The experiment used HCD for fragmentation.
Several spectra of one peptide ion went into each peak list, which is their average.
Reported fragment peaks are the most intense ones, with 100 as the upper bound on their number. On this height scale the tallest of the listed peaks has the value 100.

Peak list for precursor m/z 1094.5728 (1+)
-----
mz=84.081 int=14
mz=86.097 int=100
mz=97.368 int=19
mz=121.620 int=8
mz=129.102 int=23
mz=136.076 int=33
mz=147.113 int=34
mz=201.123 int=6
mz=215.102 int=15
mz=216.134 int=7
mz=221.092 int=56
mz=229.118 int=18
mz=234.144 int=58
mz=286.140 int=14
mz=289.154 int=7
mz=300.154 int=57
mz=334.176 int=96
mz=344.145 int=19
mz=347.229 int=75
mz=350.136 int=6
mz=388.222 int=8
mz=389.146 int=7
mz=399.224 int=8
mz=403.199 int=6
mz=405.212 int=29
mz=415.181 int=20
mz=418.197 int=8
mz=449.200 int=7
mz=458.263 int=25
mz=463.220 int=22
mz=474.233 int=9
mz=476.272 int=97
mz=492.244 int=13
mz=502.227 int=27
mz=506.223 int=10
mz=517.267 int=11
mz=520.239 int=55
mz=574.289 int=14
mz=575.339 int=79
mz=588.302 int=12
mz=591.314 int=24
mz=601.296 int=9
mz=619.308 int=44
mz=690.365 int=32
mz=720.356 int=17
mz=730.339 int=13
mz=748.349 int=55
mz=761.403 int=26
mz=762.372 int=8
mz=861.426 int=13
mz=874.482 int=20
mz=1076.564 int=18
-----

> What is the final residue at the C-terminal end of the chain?
K, lysine.

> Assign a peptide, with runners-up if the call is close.
* GYLADVELSK | 99%

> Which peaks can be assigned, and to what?
147.11 [y1] | 234.14 [y2] | 347.23 [y3] | 476.27 [y4] | 575.34 [y5] | 690.37 [y6] | 761.40 [y7] | 874.48 [y8] | 221.09 [b2] | 334.18 [b3] | 405.21 [b4] | 520.24 [b5] | 619.31 [b6] | 748.35 [b7] | 861.43 [b8] | 129.10 [y1-H2O] | 216.13 [y2-H2O] | 458.26 [y4-H2O] | 502.23 [b5-H2O] | 601.30 [b6-H2O] | 730.34 [b7-H2O] | 492.24 [a5] | 591.31 [a6] | 720.36 [a7] | 1076.56 [precursor-H2O] | 201.12 [int(LS)] | 215.10 [int(DV)] | 229.12 [int(VE)] | 286.14 [int(ADV)] | 300.15 [int(LAD)] | 344.15 [int(DVE)] | 399.22 [int(LADV)] | 415.18 [int(ADVE)] | 463.22 [int(YLAD)] | 84.08 [imm. K-NH3] | 86.10 [imm. L/I] | 136.08 [imm. Y]